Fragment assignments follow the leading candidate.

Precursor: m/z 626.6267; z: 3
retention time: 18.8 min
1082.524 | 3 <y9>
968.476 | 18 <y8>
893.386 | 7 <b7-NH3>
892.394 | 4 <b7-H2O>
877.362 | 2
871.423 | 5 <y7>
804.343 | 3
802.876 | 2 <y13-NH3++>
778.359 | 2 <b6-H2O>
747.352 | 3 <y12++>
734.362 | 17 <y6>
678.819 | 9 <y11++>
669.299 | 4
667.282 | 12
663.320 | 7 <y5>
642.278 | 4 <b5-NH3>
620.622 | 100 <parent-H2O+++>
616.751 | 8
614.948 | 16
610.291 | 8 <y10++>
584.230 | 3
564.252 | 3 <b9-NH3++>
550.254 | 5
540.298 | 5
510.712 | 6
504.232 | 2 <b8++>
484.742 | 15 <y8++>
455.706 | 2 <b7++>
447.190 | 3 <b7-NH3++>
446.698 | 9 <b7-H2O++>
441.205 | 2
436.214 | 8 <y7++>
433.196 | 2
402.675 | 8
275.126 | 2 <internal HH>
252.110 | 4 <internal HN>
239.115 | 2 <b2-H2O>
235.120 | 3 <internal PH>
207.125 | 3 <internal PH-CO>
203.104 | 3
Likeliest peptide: QQQHHHNPHAYNNPR
ID confidence: 0.99
PTMs: none | Elemental formula: C79H112N32O23 | Precursor error: +0.2 ppm | Matched intensity: 76% | Cleavages seen: 8 of 14 | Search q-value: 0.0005 | Taxon: Arabidopsis thaliana | Observed mass: 1876.858 Da

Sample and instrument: Species of origin: Arabidopsis thaliana. Proteins were digested with trypsin.